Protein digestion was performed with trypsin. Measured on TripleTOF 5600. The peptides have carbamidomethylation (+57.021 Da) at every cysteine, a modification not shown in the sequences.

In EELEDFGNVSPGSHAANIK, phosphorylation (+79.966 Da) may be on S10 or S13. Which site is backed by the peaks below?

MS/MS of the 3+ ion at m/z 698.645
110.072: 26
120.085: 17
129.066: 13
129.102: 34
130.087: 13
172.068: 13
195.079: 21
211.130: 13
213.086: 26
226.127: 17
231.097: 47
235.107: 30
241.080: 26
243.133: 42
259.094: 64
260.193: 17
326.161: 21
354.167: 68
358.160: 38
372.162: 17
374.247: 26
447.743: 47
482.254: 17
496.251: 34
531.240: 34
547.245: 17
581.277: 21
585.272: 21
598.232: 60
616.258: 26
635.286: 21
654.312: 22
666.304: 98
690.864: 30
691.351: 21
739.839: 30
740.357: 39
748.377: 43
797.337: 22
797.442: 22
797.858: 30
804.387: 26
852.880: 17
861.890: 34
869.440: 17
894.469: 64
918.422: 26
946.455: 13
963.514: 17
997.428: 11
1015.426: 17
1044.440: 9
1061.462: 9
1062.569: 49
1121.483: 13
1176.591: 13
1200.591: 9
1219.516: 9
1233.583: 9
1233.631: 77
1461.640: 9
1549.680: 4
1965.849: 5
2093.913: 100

The observation of y9++ at 447.743, y8 at 797.442 and y9 at 894.469 is consistent with S10 and inconsistent with S13. S10 carries the modification: EELEDFGNVS[+79.9663]PGSHAANIK.

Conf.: 99%
Peak identities: imm H 110.072; y1-H2O 129.102; y1-NH3 130.087; a2 231.097; b2-H2O 241.080; int EL 243.133; b2 259.094; y2 260.193; b3-H2O 354.167; int LED 358.160; y9++ 447.743; y10-H3PO4++ 482.254; y10++ 531.240; b5-H2O 598.232; b5 616.258; y13++ 666.304; y14-H3PO4++ 690.864; y14++ 739.839; y15-H3PO4++ 748.377; y8 797.442; y16-H2O++ 852.880; y16++ 861.890; y17-H3PO4++ 869.440; y9 894.469; y17++ 918.422; y10-H3PO4 963.514; b9-H2O 1015.426; y10-NH3 1044.440; y10 1061.462; y11-H3PO4 1062.569; y12-H3PO4 1176.591; y13-H3PO4 1233.631; y14-NH3 1461.640; precursor 2093.913